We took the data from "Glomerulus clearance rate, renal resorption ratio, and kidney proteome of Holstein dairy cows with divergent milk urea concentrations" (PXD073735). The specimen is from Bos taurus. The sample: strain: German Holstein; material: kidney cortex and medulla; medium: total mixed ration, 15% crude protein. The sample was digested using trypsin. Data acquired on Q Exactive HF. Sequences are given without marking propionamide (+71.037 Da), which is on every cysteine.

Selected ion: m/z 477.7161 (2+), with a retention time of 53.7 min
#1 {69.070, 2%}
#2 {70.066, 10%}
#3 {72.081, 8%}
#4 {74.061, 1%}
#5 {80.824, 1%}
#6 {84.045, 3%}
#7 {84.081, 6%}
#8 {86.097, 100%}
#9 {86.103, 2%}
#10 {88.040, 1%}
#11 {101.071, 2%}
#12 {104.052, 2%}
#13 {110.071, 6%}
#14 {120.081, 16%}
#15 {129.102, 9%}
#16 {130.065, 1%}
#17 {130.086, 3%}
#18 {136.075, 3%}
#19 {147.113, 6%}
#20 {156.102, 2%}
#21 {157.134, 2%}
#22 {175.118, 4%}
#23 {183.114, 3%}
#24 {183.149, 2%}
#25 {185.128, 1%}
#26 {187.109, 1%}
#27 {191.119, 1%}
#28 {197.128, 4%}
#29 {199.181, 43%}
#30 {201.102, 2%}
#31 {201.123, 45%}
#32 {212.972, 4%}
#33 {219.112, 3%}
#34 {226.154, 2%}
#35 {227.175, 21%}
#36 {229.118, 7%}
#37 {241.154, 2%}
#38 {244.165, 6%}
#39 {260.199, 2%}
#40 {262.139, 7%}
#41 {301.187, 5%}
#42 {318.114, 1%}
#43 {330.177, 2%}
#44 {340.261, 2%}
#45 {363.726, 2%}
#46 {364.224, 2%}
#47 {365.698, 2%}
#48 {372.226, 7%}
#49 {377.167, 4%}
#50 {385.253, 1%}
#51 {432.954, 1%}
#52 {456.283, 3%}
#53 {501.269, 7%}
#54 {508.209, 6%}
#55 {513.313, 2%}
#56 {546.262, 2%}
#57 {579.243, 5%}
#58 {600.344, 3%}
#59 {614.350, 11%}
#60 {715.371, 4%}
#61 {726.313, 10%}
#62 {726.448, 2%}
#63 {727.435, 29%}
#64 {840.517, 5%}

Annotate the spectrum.
147.113: y1
262.139: y2
377.167: y3
508.209: y4
579.243: y5
726.313: y6
229.118: b2
129.102: y1-H2O
130.086: y1-NH3
88.040: a1
201.123: a2
191.119: internal FA-CO
219.112: internal FA
318.114: internal AMD
84.081: immonium K-NH3
86.097: immonium L/I
104.052: immonium M
120.081: immonium F

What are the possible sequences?
DIFAMDDK
Match probability: 0.99
Another precursor seems to contribute: ILLLEAGPK (2+, m/z 477.30): b2 227.175, y2 244.165, y3 301.187, b3 340.261, y4 372.226, y5 501.269, y6 614.350, y7 727.435, y8 840.517